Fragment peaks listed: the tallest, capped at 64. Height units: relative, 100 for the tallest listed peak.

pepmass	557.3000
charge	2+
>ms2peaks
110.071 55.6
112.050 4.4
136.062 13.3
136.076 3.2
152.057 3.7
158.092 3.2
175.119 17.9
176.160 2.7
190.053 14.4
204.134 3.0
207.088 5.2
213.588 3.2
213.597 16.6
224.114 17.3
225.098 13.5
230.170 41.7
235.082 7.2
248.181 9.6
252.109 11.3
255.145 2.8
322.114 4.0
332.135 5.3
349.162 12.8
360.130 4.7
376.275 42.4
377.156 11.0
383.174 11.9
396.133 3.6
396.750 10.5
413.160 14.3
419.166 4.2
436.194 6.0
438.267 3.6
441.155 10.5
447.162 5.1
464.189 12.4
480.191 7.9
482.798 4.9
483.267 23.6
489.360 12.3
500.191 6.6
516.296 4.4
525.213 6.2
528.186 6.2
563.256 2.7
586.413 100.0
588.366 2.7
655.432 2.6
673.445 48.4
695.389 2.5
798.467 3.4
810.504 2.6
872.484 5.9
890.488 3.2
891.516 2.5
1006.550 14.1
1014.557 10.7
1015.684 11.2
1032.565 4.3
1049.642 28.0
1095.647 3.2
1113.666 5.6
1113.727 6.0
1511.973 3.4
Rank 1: (+42.01)-M(+15.99)NHSPLK(+229.16) (almost certain, 99%)
Molecular formula: C45[13C]4H81N12[15N]O14S
Calculated monoisotopic mass: 1112.5851 Da
Intensity explained: 60%
Cleavages seen: 6 of 6
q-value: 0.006
Source protein: Plakophilin-1 (PKP1, Q13835)
Position in protein: 1-7
Species: Homo sapiens
Labelled peaks:
376.275 → y1
489.360 → y2
586.413 → y3
673.445 → y4
810.504 → y5
190.053 → b1
441.155 → b3
528.186 → b4
655.432 → y4-H2O
396.750 → y5-H2O 2+
377.156 → b3-CH4SO
464.189 → b4-CH4SO
413.160 → a3
500.191 → a4
207.088 → int(HS-H2O)
224.114 → int(NH-CO)
225.098 → int(HS)
252.109 → int(NH)
436.194 → int(NHSP)
110.071 → imm(H)
230.170 → tag ion

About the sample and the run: The sample was obtained from Homo sapiens. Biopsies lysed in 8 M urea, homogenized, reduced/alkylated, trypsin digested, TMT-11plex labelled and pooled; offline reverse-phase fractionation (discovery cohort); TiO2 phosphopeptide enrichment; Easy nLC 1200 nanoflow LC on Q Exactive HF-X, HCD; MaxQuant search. Sample conditions: material: esophageal biopsy; multiplexed: Barrett's esophagus, paired adjacent normal and non-Barrett's control biopsies. The proteins had been digested by trypsin. Spectra were acquired on Q Exactive HF-X. Peaks come from MaxQuant's processed lists, in which most multiply charged fragments are given as 1+.